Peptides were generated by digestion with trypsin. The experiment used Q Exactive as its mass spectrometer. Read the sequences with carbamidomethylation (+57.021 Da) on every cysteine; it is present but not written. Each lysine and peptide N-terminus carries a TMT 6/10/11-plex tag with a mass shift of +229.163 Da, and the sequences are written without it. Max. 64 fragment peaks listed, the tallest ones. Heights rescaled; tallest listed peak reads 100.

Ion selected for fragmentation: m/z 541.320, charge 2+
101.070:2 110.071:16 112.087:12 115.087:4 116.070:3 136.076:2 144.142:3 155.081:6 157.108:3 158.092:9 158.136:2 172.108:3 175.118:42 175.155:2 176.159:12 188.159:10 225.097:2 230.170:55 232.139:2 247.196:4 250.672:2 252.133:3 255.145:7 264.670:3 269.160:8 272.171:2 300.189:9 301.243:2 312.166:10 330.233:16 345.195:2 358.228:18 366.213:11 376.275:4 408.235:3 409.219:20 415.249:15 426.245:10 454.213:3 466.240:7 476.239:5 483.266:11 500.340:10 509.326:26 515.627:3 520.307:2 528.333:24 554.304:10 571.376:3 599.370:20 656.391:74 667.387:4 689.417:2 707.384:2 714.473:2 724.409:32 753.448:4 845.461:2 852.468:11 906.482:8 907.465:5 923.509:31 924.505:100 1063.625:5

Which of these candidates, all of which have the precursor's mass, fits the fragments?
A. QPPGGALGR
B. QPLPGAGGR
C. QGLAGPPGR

C, which is QGLAGPPGR. The matched b and y ions number 4 for A, 4 for B and 13 for C.

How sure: 99%
Ion assignments:
y1 +R 175.118
y2 +G 232.139
y4 +PP 426.245
y5 +G 483.266
y6 +A 554.304
y7 +L 667.387
y8 +G 724.409
b1 +Q 358.228
b2 +G 415.249
b3 +L 528.333
b4 +A 599.370
b5 +G 656.391
b6 +P 753.448
y1-H2O 157.108
y1-NH3 158.092
y3-NH3 312.166
y4-H2O 408.235
y4-NH3 409.219
y5-NH3 466.240
y8-NH3 707.384
a1 330.233
a3 500.340
a4 571.376
int GP 155.081
int GPP 252.133
imm Q 101.070
imm R-NH3 112.087
whole tag 230.170